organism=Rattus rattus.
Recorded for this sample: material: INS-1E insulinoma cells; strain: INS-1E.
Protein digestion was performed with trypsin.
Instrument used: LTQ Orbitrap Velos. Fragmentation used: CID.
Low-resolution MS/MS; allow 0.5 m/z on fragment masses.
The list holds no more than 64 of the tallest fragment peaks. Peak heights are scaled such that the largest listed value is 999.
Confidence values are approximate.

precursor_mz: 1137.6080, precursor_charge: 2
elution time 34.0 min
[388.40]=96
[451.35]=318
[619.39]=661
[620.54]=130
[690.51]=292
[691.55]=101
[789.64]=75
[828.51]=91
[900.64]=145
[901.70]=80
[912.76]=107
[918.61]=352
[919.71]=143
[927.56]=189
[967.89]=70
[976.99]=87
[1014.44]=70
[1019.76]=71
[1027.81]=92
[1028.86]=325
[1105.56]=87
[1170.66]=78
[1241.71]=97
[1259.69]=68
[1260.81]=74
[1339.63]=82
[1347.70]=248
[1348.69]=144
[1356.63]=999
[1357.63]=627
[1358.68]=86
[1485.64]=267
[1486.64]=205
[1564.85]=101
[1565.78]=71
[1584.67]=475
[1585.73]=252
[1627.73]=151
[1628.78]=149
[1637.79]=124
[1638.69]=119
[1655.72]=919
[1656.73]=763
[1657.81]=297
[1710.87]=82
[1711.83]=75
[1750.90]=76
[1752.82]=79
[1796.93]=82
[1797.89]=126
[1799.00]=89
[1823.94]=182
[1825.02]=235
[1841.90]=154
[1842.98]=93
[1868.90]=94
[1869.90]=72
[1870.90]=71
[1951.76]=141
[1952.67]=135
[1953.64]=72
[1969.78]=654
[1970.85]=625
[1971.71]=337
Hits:
  (+304.21)-TASFSESRADEVAPAK(+304.21) (0.99)
Mods: an iTRAQ 8-plex tag on the N-terminus and an iTRAQ 8-plex tag on K16
Formula: C84[13C]14H160N26[15N]2O33
Monoisotopic mass: 2273.2113 Da
Protein match: ATP-citrate synthase (Acly, P16638)
Neutral mass: 2273.201 Da
Residues whose order the peaks leave open: F4-E6
Matched peaks: 1356.63 [b10], 1655.72 [b13], 1656.73 [b13 iso1], 619.39 [y3], 1357.63 [b10 iso1], 1584.67 [b12], 918.61 [y6], 451.35 [y1], 690.51 [y4], 1485.64 [b11], 1585.73 [b12 iso1], 1347.70 [y10], 1825.02 [b15 iso1], 1486.64 [b11 iso1], 927.56 [b6], 1823.94 [b15], 1627.73 [a13], 900.64 [y6-H2O], 1348.69 [y10 iso1], 919.71 [y6 iso1], 620.54 [y3 iso1], 1797.89 [y14], 1637.79 [b13-H2O], 1638.69 [b13-H2O iso1], 912.76 [b15^2], 691.55 [y4 iso1], 1241.71 [b9], 1868.90 [y15], 828.51 [b13^2], 1799.00 [y14 iso1], 1339.63 [b10-NH3], 1710.87 [y13], 901.70 [y6-H2O iso1], 1752.82 [b14], 1170.66 [b8], 1711.83 [y13 iso1], 789.64 [y5], 1260.81 [y9], 1869.90 [y15 iso1], 1014.44 [b7]